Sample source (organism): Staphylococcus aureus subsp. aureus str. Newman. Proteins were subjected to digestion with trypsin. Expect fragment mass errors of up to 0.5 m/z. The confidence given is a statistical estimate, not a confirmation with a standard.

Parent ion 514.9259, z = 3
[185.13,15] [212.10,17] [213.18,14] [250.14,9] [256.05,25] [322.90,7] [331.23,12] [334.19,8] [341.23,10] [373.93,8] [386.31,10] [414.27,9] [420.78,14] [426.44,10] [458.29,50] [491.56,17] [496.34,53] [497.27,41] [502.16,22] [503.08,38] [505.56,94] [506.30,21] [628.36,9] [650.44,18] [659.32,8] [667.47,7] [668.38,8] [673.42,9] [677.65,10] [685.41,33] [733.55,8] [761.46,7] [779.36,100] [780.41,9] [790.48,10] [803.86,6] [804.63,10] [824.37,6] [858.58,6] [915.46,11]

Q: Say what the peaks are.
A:
mz,ion
185.13,y(1) +R[Label:13C(6)15N(4)]
426.44,y(3) +QI
628.36,y(5) +SD
685.41,y(6) +G
491.56,y(13)(3+)
212.10,b(4)(2+)
673.42,b(6) +SY
858.58,b(8) +GQ
915.46,b(9) +G
458.29,b(9)(2+)
502.16,b(10)(2+) +S
667.47,y(6)-H2O
659.32,y(12)-H2O(2+)
420.78,b(8)-H2O(2+)

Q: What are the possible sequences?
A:
- AK[Label:13C(6)15N(2)]SQSYGQGSDQIR[Label:13C(6)15N(4)], probability 0.99

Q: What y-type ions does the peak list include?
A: y1, y3, y5, y6 and y13.

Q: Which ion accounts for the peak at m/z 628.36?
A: At m/z 628.36 the ion is y(5), which denotes the last 5 residues (SDQIR), charge 1+.

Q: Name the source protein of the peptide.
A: Type VII secretion system extracellular protein A (esxA, P0C046), residues 13 to 26.